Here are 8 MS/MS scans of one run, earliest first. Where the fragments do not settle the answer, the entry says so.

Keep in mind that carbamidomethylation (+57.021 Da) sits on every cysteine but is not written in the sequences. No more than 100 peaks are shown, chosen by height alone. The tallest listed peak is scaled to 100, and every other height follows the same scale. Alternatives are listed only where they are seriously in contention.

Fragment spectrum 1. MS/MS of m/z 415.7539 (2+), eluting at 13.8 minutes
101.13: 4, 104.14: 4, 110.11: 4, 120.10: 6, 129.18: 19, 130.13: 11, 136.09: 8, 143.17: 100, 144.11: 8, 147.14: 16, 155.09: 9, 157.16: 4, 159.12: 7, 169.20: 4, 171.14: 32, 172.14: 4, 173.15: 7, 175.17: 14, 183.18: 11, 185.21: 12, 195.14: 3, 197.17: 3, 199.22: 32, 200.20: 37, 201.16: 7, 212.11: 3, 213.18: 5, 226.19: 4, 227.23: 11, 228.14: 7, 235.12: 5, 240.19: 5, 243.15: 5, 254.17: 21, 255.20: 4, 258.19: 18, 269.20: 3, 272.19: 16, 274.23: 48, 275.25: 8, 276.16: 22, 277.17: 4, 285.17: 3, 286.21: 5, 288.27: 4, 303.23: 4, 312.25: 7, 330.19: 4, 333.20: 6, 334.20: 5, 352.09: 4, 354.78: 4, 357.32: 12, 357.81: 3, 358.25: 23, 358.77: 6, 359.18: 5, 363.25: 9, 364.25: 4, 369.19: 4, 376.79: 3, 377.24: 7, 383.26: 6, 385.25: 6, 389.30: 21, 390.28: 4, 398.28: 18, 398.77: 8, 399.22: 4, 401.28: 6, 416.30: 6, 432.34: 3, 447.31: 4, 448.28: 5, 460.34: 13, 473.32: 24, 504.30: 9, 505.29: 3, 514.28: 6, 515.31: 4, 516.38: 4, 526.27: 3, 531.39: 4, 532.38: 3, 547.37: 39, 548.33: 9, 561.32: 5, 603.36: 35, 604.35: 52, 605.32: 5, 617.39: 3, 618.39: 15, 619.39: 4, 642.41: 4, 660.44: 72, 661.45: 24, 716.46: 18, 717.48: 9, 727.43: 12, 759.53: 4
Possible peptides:
- ILNTLEK - tentative
Labelled peaks: y1-18 at 129.18, y1 at 147.14, a2 at 199.22, b2 at 227.23, y2-18 at 258.19, y2 at 276.16, y3 at 389.30, y3 M+1 at 390.28, y4-17 at 473.32, y5 at 604.35, y5 M+1 at 605.32

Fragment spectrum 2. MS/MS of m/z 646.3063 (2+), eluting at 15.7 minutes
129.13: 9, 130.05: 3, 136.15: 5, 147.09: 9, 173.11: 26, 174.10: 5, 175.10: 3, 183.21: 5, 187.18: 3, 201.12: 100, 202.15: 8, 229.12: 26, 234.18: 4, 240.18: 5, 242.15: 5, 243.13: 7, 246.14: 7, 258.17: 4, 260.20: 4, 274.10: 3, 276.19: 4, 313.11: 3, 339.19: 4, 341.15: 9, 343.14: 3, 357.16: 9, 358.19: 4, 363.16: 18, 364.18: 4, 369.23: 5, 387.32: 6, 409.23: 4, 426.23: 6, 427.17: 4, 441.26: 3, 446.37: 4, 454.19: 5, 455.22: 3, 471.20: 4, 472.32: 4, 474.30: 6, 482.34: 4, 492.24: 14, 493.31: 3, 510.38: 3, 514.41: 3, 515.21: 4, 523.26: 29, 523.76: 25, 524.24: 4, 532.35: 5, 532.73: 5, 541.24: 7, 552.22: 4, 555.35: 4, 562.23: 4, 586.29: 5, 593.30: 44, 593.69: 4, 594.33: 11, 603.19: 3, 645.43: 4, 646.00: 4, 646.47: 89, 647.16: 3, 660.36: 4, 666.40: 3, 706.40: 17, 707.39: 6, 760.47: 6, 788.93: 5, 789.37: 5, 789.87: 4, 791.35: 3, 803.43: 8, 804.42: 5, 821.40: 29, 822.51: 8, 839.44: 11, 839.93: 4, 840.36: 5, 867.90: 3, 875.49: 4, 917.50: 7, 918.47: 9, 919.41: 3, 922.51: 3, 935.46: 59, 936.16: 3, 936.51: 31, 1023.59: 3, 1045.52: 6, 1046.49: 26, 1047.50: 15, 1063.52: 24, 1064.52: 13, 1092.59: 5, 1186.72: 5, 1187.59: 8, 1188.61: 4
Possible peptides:
- DLQNDLTESEK - confident
Monoisotopic mass: 1290.5939 Da
Cleavages seen: 9 of 10
Labelled peaks: y1-18 at 129.13, y1 at 147.09, a2 at 201.12, b2 at 229.12, y2-18 at 258.17, y2 at 276.19, b3-18 at 339.19, b3 at 357.16, y3 at 363.16, y3 M+1 at 364.18, b4-17 at 454.19, b4 at 471.20, y4-18 at 474.30, y4 at 492.24, y4 M+1 at 493.31, y9-18^2 at 523.26, b5 at 586.29, y5 at 593.30, y6 at 706.40, y6 M+1 at 707.39, y7-18 at 803.43, y7 at 821.40, y7 M+1 at 822.51, y8-18 at 917.50, y8-17 at 918.47, y8-17 M+1 at 919.41, y8 at 935.46, y9-18 at 1045.52, y9-17 at 1046.49, y9-17 M+1 at 1047.50, y9 at 1063.52, y9 M+1 at 1064.52

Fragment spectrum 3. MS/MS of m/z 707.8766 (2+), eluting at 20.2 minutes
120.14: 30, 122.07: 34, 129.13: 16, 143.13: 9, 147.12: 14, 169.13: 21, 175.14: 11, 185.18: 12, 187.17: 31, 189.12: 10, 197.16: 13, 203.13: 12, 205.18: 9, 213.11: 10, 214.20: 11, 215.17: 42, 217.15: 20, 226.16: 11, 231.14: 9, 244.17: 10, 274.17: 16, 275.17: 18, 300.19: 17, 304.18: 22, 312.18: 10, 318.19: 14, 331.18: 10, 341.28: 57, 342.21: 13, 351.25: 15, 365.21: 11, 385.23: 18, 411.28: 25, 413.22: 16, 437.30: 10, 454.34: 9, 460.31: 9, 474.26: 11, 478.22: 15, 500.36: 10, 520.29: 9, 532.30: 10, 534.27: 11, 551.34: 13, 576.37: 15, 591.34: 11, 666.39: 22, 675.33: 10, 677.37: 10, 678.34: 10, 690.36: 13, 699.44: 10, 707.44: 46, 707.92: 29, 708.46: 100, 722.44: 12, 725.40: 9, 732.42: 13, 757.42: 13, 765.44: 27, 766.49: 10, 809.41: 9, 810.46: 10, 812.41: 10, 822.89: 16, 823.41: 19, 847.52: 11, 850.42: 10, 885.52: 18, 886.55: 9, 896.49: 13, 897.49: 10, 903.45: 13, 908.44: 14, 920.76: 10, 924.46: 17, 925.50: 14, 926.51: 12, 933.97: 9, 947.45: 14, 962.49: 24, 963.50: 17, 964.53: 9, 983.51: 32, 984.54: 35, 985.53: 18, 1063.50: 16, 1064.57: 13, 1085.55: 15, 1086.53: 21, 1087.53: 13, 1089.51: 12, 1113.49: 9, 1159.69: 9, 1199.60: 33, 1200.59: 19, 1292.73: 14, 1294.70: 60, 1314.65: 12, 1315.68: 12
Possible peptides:
- TDTLVQSTDIPPK - fairly confident
Monoisotopic mass: 1413.7351 Da
Cleavages seen: 9 of 12
Labelled peaks: y1-18 at 129.13, y1 at 147.12, a2 at 189.12, b2 at 217.15, y2-18 at 226.16, y2 at 244.17, b3-18 at 300.19, b3 at 318.19, y3 at 341.28, b4-18 at 413.22, y4-17 at 437.30, y4 at 454.34, y5-18 at 551.34, y7 at 757.42, y8 at 885.52, y8 M+1 at 886.55, y9 at 984.54, y9 M+1 at 985.53

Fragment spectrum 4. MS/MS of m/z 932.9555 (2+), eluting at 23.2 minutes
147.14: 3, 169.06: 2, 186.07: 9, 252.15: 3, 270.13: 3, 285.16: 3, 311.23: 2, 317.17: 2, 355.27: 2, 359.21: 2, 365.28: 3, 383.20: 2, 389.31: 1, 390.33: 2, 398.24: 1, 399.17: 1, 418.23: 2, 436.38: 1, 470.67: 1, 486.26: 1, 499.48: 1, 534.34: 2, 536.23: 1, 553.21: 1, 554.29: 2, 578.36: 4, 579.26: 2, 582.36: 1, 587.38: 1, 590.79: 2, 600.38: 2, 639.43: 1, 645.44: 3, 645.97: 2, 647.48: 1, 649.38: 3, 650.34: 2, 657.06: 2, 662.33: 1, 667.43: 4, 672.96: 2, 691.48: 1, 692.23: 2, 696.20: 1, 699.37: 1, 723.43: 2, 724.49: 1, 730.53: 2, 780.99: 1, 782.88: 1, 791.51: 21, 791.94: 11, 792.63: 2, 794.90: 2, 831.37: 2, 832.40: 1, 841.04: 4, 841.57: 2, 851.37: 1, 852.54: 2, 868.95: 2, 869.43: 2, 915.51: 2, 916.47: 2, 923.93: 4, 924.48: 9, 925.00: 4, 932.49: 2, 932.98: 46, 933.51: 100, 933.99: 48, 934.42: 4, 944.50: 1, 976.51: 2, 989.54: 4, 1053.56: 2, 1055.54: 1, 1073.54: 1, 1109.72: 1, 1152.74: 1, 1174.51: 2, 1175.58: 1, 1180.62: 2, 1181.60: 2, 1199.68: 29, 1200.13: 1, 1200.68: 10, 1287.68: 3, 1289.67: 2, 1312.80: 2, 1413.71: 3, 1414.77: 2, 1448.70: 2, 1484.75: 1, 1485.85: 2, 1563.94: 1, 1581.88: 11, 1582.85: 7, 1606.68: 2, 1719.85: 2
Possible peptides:
- EREASEELETICTGIK - fairly confident
Monoisotopic mass: 1863.8884 Da
Cleavages seen: 10 of 15
Labelled peaks: y1 at 147.14, y3 at 317.17, b3-17 at 398.24, y4 at 418.23, b4 at 486.26, y5 at 578.36, y5 M+1 at 579.26, y10^2 at 582.36, y6 at 691.48, b7 at 831.37, b7 M+1 at 832.40, p-18^2 at 923.93, b8 at 944.50, b9-18 at 1055.54, b9 at 1073.54, b10 at 1174.51, b10 M+1 at 1175.58, b11 at 1287.68

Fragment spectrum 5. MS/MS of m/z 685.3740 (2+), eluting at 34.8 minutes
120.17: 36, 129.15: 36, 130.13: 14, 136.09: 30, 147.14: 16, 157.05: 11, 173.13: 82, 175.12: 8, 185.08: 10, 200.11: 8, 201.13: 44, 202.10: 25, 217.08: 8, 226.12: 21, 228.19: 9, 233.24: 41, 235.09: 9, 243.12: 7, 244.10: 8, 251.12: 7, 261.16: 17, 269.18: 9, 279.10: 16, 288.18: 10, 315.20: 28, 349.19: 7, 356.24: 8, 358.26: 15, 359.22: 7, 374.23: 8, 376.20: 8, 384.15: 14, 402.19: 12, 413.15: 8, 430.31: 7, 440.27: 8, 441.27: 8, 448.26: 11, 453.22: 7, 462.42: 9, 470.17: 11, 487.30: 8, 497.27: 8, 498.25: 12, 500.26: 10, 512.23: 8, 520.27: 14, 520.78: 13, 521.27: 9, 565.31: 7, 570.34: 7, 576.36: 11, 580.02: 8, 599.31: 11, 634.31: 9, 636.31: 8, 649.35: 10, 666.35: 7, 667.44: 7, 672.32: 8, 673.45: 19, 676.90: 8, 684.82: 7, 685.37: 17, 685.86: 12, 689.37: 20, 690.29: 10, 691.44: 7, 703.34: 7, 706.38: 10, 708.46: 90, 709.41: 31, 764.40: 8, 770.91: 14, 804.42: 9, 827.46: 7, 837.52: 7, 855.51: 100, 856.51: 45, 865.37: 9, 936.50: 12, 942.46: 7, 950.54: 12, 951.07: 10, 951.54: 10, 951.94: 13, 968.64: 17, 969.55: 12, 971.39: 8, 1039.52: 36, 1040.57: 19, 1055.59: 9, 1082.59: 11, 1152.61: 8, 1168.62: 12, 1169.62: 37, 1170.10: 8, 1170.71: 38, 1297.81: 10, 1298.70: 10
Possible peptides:
- SISNIFPYSTIK - confident
Monoisotopic mass: 1368.7289 Da
Cleavages seen: 7 of 11
Labelled peaks: F immonium at 120.17, y1-18 at 129.15, Y immonium at 136.09, y1 at 147.14, a2 at 173.13, b2 at 201.13, y2-17 at 243.12, b3 at 288.18, a4 at 374.23, b4-18 at 384.15, b4 at 402.19, y4-18 at 430.31, y4 at 448.26, a5 at 487.30, b5-18 at 497.27, b5-17 at 498.25, y6 at 708.46, y6 M+1 at 709.41, y7-18 at 837.52, y7 at 855.51, y7 M+1 at 856.51, y8-18 at 950.54, y8 at 968.64, y8 M+1 at 969.55, y9 at 1082.59, y10-17 at 1152.61, y10 at 1169.62

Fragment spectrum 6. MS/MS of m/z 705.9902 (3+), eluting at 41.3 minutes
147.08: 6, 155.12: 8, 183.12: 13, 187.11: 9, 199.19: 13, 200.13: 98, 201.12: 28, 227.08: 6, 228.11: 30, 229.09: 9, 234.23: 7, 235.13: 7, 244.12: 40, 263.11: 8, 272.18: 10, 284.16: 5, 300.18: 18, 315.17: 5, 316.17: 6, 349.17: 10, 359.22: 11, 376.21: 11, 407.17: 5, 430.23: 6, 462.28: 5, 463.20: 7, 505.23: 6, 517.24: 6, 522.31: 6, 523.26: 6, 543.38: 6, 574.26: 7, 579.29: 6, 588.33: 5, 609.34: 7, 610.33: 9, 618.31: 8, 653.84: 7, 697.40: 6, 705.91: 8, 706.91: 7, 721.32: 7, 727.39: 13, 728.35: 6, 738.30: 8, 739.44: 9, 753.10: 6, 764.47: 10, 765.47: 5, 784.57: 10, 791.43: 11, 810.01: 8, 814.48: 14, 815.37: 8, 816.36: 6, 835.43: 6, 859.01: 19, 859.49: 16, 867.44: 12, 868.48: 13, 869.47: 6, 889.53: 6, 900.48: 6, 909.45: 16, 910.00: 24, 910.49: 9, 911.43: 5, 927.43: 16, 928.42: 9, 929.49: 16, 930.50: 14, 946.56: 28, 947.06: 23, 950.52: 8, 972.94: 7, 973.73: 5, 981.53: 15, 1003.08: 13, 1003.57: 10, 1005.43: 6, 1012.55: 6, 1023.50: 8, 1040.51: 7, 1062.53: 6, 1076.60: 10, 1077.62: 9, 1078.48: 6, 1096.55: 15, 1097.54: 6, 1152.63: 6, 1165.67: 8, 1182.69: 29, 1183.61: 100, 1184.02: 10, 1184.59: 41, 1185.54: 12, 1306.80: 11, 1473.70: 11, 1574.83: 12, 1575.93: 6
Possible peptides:
- TPTPDDENGLFDSGFFTAGK - confident
Monoisotopic mass: 2114.9433 Da
Cleavages seen: 10 of 19
Labelled peaks: y1 at 147.08, y2-17 at 187.11, b2 at 199.19, a3 at 272.18, b3 at 300.18, y4-17 at 359.22, y4 at 376.21, y5-18 at 505.23, y5 at 523.26, b6-18 at 609.34, y7 at 727.39, b7-18 at 738.30, y8 at 814.48, y8 M+1 at 815.37, b9 at 927.43, b9 M+1 at 928.42, y9 at 929.49, y18-18^2 at 950.52, b10-17 at 1023.50, b10 at 1040.51, y10 at 1076.60

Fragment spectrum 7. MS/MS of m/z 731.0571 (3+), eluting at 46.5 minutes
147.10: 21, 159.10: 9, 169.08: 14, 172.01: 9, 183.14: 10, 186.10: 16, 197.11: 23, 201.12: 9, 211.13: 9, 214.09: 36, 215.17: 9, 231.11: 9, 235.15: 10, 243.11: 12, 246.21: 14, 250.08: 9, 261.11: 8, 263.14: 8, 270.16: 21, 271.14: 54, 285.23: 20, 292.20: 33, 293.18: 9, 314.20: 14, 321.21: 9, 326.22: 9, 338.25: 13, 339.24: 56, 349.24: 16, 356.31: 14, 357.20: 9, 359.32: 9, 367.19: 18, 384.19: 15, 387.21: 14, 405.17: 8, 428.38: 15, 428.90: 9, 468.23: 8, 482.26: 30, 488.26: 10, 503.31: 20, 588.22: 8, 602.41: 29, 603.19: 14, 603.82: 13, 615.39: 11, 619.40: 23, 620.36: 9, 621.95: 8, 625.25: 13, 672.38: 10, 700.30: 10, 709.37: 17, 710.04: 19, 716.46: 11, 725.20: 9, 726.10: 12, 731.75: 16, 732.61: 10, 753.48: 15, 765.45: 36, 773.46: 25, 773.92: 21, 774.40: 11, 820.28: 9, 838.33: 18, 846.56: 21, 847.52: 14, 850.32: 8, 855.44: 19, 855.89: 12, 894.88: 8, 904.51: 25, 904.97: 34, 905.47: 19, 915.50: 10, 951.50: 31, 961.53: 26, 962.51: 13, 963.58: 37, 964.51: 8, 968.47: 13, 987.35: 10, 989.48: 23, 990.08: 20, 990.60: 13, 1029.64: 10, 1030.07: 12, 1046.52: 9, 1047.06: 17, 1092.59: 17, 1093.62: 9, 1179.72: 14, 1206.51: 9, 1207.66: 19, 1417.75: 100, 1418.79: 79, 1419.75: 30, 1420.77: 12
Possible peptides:
- VNGIVYKPIDMDNLMEIVK - confident
Monoisotopic mass: 2190.1428 Da
Cleavages seen: 15 of 18
Labelled peaks: y1 at 147.10, a2 at 186.10, b2-17 at 197.11, b2 at 214.09, y2 at 246.21, b3 at 271.14, y3 at 359.32, b4-17 at 367.19, b4 at 384.19, y4 at 488.26, y5 at 619.40, y5 M+1 at 620.36, y12^2 at 709.37, p-18^3 at 725.20, y13^2 at 773.46, y7 at 846.56, y7 M+1 at 847.52, y15^2 at 904.51, y8 at 961.53, y8 M+1 at 962.51, y17^2 at 989.48, y18^2 at 1046.52, y9 at 1092.59, y9 M+1 at 1093.62, y10 at 1207.66, y12 at 1417.75, y12 M+1 at 1418.79

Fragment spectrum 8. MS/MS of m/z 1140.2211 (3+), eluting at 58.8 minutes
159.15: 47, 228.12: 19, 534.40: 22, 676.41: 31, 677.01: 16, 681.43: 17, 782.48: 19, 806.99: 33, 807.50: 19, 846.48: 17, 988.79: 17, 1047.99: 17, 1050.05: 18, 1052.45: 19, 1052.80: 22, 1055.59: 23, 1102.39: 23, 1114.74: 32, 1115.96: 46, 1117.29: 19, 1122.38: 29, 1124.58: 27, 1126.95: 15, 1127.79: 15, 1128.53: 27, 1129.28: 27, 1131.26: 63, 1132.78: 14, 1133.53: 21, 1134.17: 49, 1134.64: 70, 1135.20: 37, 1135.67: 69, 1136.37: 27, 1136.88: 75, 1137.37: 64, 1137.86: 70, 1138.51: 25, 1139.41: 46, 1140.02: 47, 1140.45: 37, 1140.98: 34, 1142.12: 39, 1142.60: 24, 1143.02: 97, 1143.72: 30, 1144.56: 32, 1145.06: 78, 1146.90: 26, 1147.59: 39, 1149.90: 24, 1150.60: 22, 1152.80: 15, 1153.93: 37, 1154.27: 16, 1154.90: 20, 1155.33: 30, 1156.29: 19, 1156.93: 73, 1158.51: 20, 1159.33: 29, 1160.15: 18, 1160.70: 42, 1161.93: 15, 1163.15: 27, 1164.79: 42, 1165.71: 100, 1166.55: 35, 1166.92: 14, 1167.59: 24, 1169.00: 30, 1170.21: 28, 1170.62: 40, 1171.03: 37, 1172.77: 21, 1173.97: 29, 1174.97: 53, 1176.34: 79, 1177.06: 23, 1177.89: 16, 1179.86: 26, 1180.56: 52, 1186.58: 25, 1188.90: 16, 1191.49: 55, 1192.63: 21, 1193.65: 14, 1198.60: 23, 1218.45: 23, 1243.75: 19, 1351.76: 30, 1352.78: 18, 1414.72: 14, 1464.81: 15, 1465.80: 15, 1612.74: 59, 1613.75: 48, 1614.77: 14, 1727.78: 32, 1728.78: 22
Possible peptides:
- VSQVHATITDLWLNIDPTDEDSWTFATNTK - fairly confident
Monoisotopic mass: 3417.6365 Da
Cleavages seen: 12 of 29
Labelled peaks: W immonium at 159.15, y5 at 534.40, b12^2 at 676.41, y6 at 681.43, y7 at 782.48, y14^2 at 806.99, b15^2 at 846.48, b10 at 1052.45, y9 at 1055.59, y19^2 at 1127.79, p-18^3 at 1134.64, b11 at 1165.71, b11 M+1 at 1166.55, y10 at 1170.62, b12 at 1351.76, b12 M+1 at 1352.78, y12 at 1414.72, b13 at 1464.81, b13 M+1 at 1465.80, y14 at 1612.74, y14 M+1 at 1613.75, y15 at 1727.78, y15 M+1 at 1728.78

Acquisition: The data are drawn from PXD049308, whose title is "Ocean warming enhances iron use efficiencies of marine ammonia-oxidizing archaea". Sample species: Nitrosopumilus maritimus SCM1. The protease here was trypsin. The spectra were recorded on Orbitrap Fusion. MS2 resolution: low (0.5 m/z tolerance).